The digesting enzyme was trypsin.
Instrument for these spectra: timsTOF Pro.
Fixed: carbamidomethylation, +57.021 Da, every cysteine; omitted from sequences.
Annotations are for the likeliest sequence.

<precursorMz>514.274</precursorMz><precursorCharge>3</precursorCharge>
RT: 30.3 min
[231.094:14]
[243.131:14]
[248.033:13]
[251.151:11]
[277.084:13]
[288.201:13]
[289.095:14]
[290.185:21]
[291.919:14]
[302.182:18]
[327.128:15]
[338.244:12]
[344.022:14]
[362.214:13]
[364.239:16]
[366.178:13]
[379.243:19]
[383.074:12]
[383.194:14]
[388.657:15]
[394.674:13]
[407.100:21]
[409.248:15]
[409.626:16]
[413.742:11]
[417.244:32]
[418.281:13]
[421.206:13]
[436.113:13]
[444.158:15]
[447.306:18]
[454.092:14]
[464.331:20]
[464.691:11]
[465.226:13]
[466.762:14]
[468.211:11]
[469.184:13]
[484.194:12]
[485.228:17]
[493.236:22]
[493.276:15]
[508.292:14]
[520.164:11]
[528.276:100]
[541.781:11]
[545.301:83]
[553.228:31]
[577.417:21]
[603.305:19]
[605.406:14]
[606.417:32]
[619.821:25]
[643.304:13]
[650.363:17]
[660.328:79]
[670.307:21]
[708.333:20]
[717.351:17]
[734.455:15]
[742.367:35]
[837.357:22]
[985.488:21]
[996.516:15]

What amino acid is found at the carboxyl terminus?
R (arginine).

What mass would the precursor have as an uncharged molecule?
Evaluating 3 × (m/z − 1.00728) gives 1539.800 Da.

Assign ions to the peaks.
[(288.201, "y2"), (417.244, "y3"), (545.301, "y4"), (660.328, "y5"), (379.243, "b3"), (605.406, "b5"), (734.455, "b6"), (996.516, "b8"), (528.276, "y4-NH3"), (643.304, "y5-NH3"), (985.488, "y8-CH4SO"), (362.214, "b3-NH3"), (577.417, "a5"), (493.276, "internal HILE"), (520.164, "internal EM(+15.99)DQ")]

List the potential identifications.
{"KLHILEM(+15.99)DQEIR": 0.99}

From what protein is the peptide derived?
Myelin regulatory factor (LOC113042901, A0A6P6JFE5, Carassius auratus), residues 914 to 925; number of other genes with the same peptide: 7.